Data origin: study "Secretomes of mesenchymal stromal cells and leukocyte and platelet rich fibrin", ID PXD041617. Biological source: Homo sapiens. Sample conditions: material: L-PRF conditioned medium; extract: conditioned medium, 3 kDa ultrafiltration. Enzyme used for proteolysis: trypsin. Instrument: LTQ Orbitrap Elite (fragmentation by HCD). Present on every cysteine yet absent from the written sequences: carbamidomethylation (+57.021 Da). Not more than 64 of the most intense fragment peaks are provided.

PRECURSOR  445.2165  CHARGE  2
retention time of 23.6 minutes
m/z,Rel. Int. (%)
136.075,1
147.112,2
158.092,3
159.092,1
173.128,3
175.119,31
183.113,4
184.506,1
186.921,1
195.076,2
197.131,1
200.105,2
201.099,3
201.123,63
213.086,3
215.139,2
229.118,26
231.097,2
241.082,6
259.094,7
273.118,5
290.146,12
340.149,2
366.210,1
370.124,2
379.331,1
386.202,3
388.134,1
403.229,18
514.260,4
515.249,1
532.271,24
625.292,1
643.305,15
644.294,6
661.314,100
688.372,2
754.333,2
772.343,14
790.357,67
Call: VEEELDR, probability 99%
PTMs: none | Theoretical neutral mass: 888.4189 Da | Mass error: -0.5 ppm | Cleavage: one end was not made by the enzyme | Residues whose order the peaks leave open: none
Interpreted peaks:
ion	m/z
y1-NH3+	158.092
y1+	175.119
a2+	201.123
b2+	229.118
int. EE-CO	231.097
int. EE-H2O	241.082
int. EE	259.094
y2-NH3+	273.118
y2+	290.146
b3-H2O+	340.149
int. EEE-H2O	370.124
y3-NH3+	386.202
int. EEE	388.134
y3+	403.229
y4-H2O+	514.260
y4-NH3+	515.249
y4+	532.271
y5-H2O+	643.305
y5-NH3+	644.294
y5+	661.314
y6-H2O+	772.343
y6+	790.357